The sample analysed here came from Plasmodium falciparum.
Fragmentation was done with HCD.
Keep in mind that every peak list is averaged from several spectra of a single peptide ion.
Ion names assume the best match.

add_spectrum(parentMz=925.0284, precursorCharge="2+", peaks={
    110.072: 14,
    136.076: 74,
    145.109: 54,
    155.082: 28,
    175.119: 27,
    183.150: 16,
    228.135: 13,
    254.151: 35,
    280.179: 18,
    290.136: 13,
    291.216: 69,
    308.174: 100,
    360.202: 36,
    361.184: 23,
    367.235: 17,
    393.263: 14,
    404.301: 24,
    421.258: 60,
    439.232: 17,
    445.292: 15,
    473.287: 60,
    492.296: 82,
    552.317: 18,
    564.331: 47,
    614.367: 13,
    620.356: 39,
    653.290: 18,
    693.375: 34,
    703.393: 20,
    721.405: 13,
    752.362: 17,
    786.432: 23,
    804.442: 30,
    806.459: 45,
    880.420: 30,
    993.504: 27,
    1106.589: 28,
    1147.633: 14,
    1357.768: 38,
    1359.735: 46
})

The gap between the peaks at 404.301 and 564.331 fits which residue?
For a gap of 160.030, the match is cysteine (C) with carbamidomethylation, with residue mass 160.031.

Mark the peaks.
291.216 (y1), 404.301 (y2), 564.331 (y3), 693.375 (y4), 806.459 (y5), 1147.633 (y8), 1357.768 (y10), 308.174 (b1), 421.258 (b2), 492.296 (b3), 280.179 (a1), 393.263 (a2), 228.135 (int. IN), 439.232 (int. PINN), 552.317 (int. PINNI), 136.076 (imm Y), 145.109 (intact tag)

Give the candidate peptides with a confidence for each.
(itraq4)-YIAPINNILEC(cam)IK(itraq4) (firm)

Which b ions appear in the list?
b1, b2 and b3.

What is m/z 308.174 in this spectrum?
Assignment for m/z 308.174: b1, i.e. the first residue (Y), charge 1+.